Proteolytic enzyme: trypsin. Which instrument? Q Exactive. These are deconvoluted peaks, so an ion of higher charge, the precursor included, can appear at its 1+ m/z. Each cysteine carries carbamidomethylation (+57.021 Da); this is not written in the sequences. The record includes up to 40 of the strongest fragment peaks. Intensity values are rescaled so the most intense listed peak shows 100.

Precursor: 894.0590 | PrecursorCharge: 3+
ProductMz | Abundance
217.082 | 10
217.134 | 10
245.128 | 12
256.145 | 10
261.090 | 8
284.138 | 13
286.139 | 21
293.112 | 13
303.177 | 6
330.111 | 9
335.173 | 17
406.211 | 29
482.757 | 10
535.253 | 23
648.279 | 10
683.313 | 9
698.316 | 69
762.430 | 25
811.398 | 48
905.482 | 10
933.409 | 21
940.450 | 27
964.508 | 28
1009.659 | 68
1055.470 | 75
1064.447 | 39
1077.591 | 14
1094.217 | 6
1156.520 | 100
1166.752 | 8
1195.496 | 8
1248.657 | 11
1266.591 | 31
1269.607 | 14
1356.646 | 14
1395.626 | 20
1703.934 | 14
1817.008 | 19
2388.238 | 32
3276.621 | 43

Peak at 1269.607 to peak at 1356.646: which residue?
Between the peaks lies a gap of 87.039, matching serine (S), for which the residue mass is 87.032.

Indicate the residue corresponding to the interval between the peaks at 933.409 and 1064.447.
The peaks are 131.038 apart, matching methionine (M) with residue mass 131.040.

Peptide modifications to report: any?
None.

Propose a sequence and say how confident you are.
- VADPWGGSYMMESLTDEIYEAGMK (confidence 0.99)

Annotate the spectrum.
217.082: ES internal; 256.145: PW-CO internal; 261.090: ME internal; 284.138: PW internal; 286.139: b3; 293.112: YE internal; 335.173: y3; 406.211: y4; 535.253: y5; 648.279: PWGGSY internal; 683.313: b7; 698.316: y6; 811.398: y7; 933.409: b9; 940.450: y8; 1055.470: y9; 1064.447: b10; 1156.520: y10; 1195.496: b11; 1269.607: y11; 1356.646: y12

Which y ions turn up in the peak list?
y3, y4, y5, y6, y7, y8, y9, y10, y11 and y12.

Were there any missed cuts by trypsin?
It has none.

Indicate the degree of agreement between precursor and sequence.
We calculate m/z 894.0587, so the error is +0.3 ppm.